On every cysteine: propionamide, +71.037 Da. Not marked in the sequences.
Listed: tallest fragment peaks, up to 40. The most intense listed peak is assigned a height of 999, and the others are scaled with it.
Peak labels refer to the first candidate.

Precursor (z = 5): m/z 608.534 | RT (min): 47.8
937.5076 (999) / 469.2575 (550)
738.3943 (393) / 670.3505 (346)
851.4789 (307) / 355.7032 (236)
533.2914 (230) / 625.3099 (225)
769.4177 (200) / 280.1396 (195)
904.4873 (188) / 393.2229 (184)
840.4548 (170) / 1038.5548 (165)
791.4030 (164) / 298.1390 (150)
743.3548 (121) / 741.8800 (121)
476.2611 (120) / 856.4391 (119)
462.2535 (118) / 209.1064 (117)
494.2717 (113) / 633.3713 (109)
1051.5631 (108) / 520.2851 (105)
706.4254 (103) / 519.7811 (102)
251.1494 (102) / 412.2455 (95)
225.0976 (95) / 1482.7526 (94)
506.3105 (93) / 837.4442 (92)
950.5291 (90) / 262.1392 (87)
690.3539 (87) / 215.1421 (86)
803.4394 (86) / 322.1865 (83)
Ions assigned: 262.14 = y2 +DK, 462.25 = y4 +SL, 533.29 = y5 +A, 670.35 = y6 +H, 769.42 = y7 +V, 840.45 = y8 +A, 937.51 = y9 +P, 469.26 = y9(2+), 1038.55 = y10 +T, 519.78 = y10(2+), 1482.75 = y14, 741.88 = y14(2+), 625.31 = b5, 738.39 = b6 +L, 851.48 = b7 +L, 225.10 = int. SH, 251.15 = int. HL, 280.14 = int. AAH, 298.14 = int. PAE, 322.19 = int. AHL, 393.22 = int. LAAH, 476.26 = int. PAVHA, 520.29 = y10(2+) iso1
Plausible peptides:
1. LLSHCLLVTLAAHLPAEFTPAVHASLDK 0.90
Modifications: only the fixed ones | Calculated mass: 3037.6423 Da | Bonds covered: 12 of 27 | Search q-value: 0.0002 | Source protein: Hemoglobin subunit alpha (HBA1, P69905) | Protein positions: 101-128 | Taxon: Homo sapiens | Precursor neutral mass: 3037.634 Da | Order taken from the database: L1-C5, V8-L14, P15-F18, S25-L26, D27-K28

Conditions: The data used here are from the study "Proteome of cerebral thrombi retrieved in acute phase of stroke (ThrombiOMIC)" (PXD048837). Species of origin: Homo sapiens. Recorded for this sample: material: cerebral thrombus; clinical group: acute ischemic stroke with large vessel occlusion; treatment: mechanical thrombectomy; extract: gel portion 130-40 kDa, in-gel tryptic digest. Protein digestion was performed with trypsin. Acquired on Q Exactive with HCD.